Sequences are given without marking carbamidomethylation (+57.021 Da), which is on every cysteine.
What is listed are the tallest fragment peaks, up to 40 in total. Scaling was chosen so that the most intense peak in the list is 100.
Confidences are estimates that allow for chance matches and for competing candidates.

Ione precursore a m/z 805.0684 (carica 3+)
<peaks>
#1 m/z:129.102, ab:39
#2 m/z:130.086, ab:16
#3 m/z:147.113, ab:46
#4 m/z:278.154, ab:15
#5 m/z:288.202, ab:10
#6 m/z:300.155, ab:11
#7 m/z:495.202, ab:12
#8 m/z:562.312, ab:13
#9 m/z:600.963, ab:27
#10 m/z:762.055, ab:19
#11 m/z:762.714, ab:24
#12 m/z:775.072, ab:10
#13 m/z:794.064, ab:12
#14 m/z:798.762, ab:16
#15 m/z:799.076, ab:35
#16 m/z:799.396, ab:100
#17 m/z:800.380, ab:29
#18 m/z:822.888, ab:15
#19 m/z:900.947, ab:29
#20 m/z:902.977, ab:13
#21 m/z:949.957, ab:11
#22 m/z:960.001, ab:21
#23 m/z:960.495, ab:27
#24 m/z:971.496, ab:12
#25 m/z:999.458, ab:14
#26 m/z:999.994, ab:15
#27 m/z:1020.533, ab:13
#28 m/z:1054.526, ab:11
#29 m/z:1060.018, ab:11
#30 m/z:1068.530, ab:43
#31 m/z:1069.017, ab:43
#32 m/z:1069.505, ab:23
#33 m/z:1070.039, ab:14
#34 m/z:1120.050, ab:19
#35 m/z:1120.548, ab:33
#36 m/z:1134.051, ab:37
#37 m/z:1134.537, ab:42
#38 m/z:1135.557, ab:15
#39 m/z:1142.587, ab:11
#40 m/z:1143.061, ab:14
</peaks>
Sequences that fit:
1) EGIVVDRPTRPGHGSFVNCGMK (90%)
Mods: only the fixed ones
Monoisotopic mass: 2412.1791 Da
Precursor error: +1.8 ppm
Backbone bonds with an ion: 10 of 21
Taxon: Homo sapiens
Observed mass: 2412.183 Da
Residues whose order the peaks leave open: G2-I3, V4-D6, P8-R10, P11-H13, G14-V17, C19-G20
Identified fragments:
129.102 → y1-H2O
130.086 → y1-NH3
147.113 → y1
278.154 → y2
300.155 → b3
495.202 → y4
562.312 → b10^2
762.055 → y21^3
799.076 → p-H2O^3
799.396 → p-NH3^3
822.888 → y15^2
900.947 → y16^2
902.977 → b17^2
949.957 → y17-NH3^2
960.001 → b18^2
960.495 → b18^2 M+1
999.458 → y9
1060.018 → b20-NH3^2
1068.530 → b20^2
1134.051 → b21^2
1142.587 → y21^2

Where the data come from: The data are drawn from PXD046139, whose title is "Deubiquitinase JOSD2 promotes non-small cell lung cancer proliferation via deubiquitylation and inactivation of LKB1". Source organism: Homo sapiens. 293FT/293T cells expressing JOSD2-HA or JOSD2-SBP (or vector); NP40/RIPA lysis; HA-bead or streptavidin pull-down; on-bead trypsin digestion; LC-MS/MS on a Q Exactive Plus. Sample details: material: cell lysate affinity pull-down. Peptides were generated by digestion with trypsin. These are HCD spectra acquired on Q Exactive Plus.